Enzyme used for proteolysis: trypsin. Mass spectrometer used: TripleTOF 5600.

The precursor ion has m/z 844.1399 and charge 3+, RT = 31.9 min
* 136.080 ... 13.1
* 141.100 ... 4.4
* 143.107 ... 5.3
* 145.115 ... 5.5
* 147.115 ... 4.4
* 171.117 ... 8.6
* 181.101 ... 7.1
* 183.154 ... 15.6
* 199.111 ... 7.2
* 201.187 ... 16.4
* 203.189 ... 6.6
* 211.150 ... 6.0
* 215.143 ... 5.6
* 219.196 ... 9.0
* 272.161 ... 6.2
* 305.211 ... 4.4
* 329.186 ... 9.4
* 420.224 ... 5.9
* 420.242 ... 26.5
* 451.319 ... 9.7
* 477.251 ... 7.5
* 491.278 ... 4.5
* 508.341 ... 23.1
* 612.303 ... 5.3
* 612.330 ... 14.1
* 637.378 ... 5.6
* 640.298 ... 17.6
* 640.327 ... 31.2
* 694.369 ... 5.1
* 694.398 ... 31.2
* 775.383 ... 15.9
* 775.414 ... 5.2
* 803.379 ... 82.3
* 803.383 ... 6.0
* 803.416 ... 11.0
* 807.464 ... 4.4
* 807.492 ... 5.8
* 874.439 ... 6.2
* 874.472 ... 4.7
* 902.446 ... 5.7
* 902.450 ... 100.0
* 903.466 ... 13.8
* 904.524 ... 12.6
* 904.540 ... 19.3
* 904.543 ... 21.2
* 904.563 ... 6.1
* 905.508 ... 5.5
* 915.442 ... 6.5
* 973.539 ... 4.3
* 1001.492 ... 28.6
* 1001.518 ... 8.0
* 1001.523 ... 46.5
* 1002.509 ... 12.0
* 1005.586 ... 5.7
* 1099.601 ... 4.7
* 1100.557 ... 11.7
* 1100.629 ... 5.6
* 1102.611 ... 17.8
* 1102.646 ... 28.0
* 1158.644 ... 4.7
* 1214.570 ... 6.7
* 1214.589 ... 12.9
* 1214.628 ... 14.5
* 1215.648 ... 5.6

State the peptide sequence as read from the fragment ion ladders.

The uncharged mass of the precursor at m/z 844.1399 (3+) is 2529.398 Da.

Stepping through the y ions from the C-terminus, beginning from water plus a proton (19.018):
y1 451.319: +432.301 = K(+304.21)
y2 508.341: +57.022 = G
y3 637.378: +129.037 = E
y4 694.398: +57.020 = G
y5 807.492: +113.094 = L/I
y6 904.540: +97.048 = P
y7 1005.586: +101.046 = T
y8 1102.646: +97.060 = P
Taking the last y ion from MH+ leaves 1427.76 = a gap of unknown composition

b ions in order from the N-terminus, measured from a proton (1.007):
b1 420.242: +419.235 = D with the terminal +304.21
b3 640.327: +220.085 = a gap consistent with G + Y
b4 803.383: +163.056 = Y
b5 902.450: +99.067 = V
b6 1001.523: +99.073 = V
b 1214.628: +213.105 = a gap consistent with G + R, or N + V

Between the cleavages of b 1214.628 and y 1102.646, by the precursor mass: 214.14 = a gap consistent with L/I + T

These steps get as far as [iTRAQ8plex]-D<gap 220.085>YVV<gap 213.105><gap 214.14>PTPLGEGK[iTRAQ8plex], leaving the gaps open. Each L may be isoleucine.

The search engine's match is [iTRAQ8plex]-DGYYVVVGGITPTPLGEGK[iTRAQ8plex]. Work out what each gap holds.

220.085: GY, 220.085 by calculation
213.105: VGG, 213.111 by calculation
214.14: IT, 214.132 by calculation
The peptide's calculated mass is 2529.394 Da.

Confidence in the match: 99%
Matched peaks: [(272.16, "int(GIT)"), (305.21, "whole tag"), (420.24, "b1"), (451.32, "y1"), (508.34, "y2"), (612.33, "a3"), (637.38, "y3"), (640.33, "b3"), (694.40, "y4"), (803.38, "b4"), (807.49, "y5"), (902.45, "b5"), (904.54, "y6"), (1001.52, "b6"), (1005.59, "y7"), (1102.65, "y8"), (1214.63, "b9")]